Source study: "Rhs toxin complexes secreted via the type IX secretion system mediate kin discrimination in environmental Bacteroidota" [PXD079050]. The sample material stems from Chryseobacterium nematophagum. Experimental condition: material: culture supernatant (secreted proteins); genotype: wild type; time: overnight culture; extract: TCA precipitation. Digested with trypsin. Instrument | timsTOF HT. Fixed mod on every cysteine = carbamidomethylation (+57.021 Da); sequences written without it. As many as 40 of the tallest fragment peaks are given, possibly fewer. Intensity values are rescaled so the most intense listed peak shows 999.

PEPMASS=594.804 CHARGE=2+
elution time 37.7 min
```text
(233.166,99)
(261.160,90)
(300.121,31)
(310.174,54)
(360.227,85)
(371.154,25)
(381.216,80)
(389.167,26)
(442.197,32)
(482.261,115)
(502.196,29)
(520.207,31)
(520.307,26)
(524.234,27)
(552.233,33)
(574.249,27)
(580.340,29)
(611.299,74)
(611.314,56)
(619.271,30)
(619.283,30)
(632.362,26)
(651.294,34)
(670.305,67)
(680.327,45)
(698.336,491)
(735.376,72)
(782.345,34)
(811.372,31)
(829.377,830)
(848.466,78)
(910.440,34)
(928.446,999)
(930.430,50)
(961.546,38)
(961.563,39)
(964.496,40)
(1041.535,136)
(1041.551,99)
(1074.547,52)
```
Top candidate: FLVMSETAYK
How sure: 99%
Next best: none
Mods: none; Calculated monoisotopic mass: 1187.5896 Da; Explained intensity: 76%; Bonds covered: 8 of 9; Observed mass: 1187.593 Da; Order taken from the database: Y9-K10
Marked peaks: a2 = 233.166, b2 = 261.160, y2 = 310.174, b3 = 360.227, y3 = 381.216, SETA internal = 389.167, y4 = 482.261, y5 = 611.299, y6-H2O = 680.327, y6 = 698.336, y7-H2O = 811.372, y7 = 829.377, y8-H2O = 910.440, y8 = 928.446, y9 = 1041.535